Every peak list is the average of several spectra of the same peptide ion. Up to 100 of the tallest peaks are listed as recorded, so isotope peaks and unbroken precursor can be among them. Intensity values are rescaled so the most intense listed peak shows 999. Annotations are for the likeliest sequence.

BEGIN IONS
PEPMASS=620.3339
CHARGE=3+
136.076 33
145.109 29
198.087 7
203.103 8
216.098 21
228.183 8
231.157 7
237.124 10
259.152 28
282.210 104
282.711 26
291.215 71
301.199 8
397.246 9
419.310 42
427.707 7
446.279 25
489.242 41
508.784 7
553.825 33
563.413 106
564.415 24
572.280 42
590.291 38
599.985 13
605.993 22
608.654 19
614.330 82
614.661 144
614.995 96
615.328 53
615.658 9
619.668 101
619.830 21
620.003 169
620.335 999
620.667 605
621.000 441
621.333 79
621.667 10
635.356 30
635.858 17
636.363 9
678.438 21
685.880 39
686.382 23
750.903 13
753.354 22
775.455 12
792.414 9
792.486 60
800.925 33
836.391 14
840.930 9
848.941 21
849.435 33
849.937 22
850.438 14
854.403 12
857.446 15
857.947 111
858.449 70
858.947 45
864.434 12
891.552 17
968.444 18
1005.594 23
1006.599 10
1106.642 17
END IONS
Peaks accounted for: y1 +K[iTRAQ4plex] at 291.215; y2 +K[iTRAQ4plex] at 563.413; y2²⁺ at 282.210; y3 +D at 678.438; y4 +N at 792.486; y5 +V at 891.552; y5²⁺ at 446.279; y6 +N at 1005.594; y7 +T at 1106.642; y7²⁺ at 553.825; y8²⁺ +Y at 635.356; y9²⁺ +T at 685.880; y11²⁺ +TE at 800.925; b1 +[iTRAQ4plex]-N at 259.152; b3 +TE at 489.242; b4 +T at 590.291; b5 +Y at 753.354; b6 +T at 854.403; b7 +N at 968.444; y4-NH3 at 775.455; y11-NH3²⁺ at 792.414; b4-H2O at 572.280; b6-H2O at 836.391; a1 at 231.157; parent-H2O³⁺ at 614.330; parent-NH3³⁺ at 614.661; parent³⁺ at 620.335; int(TN-H2O) at 198.087; int(TN) at 216.098; immonium Y at 136.076; intact tag at 145.109; y2²⁺ 13C at 282.711; y2 13C at 564.415; parent-NH3³⁺ 13C at 614.995; parent-NH3³⁺ 13C2 at 615.328; parent-NH3³⁺ 13C3 at 615.658; parent³⁺ 13C at 620.667; parent³⁺ 13C2 at 621.000; parent³⁺ 13C3 at 621.333; y8²⁺ 13C at 635.858; y8²⁺ 13C2 at 636.363; y9²⁺ 13C at 686.382; y6 13C at 1006.599
What it could be:
1) [iTRAQ4plex]-NTETYTNVNDK[iTRAQ4plex]K[iTRAQ4plex] - 99%
Modified residues: an iTRAQ 4-plex tag on the N-terminus, an iTRAQ 4-plex tag on K11 and an iTRAQ 4-plex tag on K12
Elemental formula: C71[13C]9H131N20[15N]3O27
Theoretical neutral mass: 1857.9798 Da
Explained intensity: 81%
From protein: Putative amino acid transporter AAT1 (AAT1, C6KTD0)
Location: 93-104

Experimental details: Species: Plasmodium falciparum. Fragmentation = HCD.